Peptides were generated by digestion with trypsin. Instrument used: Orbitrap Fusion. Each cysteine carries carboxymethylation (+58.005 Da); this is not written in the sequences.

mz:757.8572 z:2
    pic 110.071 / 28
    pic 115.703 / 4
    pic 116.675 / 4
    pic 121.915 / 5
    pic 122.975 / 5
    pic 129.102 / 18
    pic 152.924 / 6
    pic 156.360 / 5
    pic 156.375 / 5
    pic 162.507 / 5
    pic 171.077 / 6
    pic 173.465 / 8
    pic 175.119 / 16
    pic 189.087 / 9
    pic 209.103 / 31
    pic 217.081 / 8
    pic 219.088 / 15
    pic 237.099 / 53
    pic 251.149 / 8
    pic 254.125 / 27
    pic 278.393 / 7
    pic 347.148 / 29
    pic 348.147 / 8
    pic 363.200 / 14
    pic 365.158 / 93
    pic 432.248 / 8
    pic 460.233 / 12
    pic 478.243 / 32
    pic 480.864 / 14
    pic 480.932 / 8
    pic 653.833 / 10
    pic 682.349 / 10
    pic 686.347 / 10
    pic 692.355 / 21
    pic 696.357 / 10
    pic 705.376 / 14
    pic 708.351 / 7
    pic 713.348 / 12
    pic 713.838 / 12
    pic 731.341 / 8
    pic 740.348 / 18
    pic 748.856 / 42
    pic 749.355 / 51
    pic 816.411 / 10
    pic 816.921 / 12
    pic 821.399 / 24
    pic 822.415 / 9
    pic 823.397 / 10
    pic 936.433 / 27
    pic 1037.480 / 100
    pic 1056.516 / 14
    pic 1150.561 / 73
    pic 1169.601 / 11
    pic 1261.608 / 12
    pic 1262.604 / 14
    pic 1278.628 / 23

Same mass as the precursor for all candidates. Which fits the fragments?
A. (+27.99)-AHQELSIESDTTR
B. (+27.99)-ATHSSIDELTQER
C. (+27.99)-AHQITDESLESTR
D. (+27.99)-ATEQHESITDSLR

It is C, (+27.99)-AHQITDESLESTR.

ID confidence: 0.85
Annotation: 110.071 imm. H | 171.077 int ST-H2O | 175.119 y1 | 189.087 int ST | 209.103 a2 | 217.081 int TD | 219.088 b2-H2O | 237.099 b2 | 347.148 b3-H2O | 363.200 y3 | 365.158 b3 | 460.233 b4-H2O | 478.243 b4 | 692.355 y6 | 708.351 y12^2 | 748.856 parent-H2O^2 | 749.355 parent-NH3^2 | 821.399 y7 | 936.433 y8 | 1037.480 y9 | 1150.561 y10 | 1261.608 y11-NH3 | 1262.604 y11-NH3 13C | 1278.628 y11